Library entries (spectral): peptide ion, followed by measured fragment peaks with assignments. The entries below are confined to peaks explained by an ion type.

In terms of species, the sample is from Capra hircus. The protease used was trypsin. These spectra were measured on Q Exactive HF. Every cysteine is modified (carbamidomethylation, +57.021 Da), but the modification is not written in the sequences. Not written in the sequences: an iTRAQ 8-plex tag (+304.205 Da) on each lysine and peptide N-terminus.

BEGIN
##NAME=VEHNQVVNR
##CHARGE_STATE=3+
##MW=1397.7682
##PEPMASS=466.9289
       M/Z     Height Annotation
  101.0709          2      Imm-Q
  102.0551          7      Imm-E
  110.0714        100      Imm-H
  112.0871          3  Imm-R-NH3
  158.0928          3    y1-NH3+
  175.1191         15        y1+
  200.1400          2  int QV-CO
  214.1184          2     int VN
  228.1337          2     int QV
  243.1093          7     int NQ
  249.0979          3 int EH-H2O
  252.1095          3     int HN
  267.1094          3     int EH
  272.1356          9    y2-NH3+
  289.1619          5        y2+
  335.6932         11       b3++
  342.1770          4    int NQV
  371.2057          3    y3-NH3+
  376.2816          5        a1+
  388.2310         14        y3+
  392.7146         10       b4++
  404.2766         30        b1+
  425.2204          2   y7-NH3++
  448.2281          2   b5-NH3++
  456.7434          4       b5++
  487.2995         11        y4+
  497.2828          2   b6-H2O++
  505.3242          8        a2+
  533.3194         32        b2+
  598.3330          6    y5-NH3+
  615.3593         10        y5+
  642.3846          2        a3+
  670.3766          3        b3+
  712.3755          6    y6-NH3+
  729.4003         15        y6+
  866.4590          3        y7+
END
P(correct): 99%